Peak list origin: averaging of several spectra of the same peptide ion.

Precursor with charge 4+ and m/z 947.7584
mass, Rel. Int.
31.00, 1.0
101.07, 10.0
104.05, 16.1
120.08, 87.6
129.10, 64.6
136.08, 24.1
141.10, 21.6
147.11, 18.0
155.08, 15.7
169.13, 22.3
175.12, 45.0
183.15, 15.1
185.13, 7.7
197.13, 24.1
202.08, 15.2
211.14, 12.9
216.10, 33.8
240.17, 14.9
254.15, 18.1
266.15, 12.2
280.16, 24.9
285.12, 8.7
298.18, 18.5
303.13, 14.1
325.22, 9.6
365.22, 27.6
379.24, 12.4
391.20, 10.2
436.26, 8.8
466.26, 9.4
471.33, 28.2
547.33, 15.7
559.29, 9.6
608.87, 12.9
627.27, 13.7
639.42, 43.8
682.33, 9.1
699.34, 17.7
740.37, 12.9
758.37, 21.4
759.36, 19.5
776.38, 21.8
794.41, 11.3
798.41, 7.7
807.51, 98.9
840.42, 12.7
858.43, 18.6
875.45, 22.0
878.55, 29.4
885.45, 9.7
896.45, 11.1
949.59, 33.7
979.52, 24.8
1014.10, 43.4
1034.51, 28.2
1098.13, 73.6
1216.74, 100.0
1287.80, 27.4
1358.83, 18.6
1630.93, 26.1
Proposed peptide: TN[+0.9840]SSSSVLVGPLFGSSAPAPVTVGN[+0.9840]TAAPAVAAPAPAPVKK, probability 0.60
Fragment ions: 120.08 = immonium F; 129.10 = y1-H2O; 147.11 = y1; 254.15 = internal-VGP; 266.15 = internal-PAP; 280.16 = internal-PVT-H2O; 298.18 = internal-PVT; 303.13 = internal-GSSA; 325.22 = internal-PVK; 365.22 = internal-PAPV; 466.26 = internal-PAPVT; 471.33 = y4; 608.87 = y13^2+; 639.42 = y6; 759.36 = b8-H2O; 807.51 = y8; 858.43 = b9-H2O; 878.55 = y9; 949.59 = y10; 1216.74 = y13; 1287.80 = y14; 1358.83 = y15

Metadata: Source species: Escherichia coli. The technique used to fragment the peptides was HCD.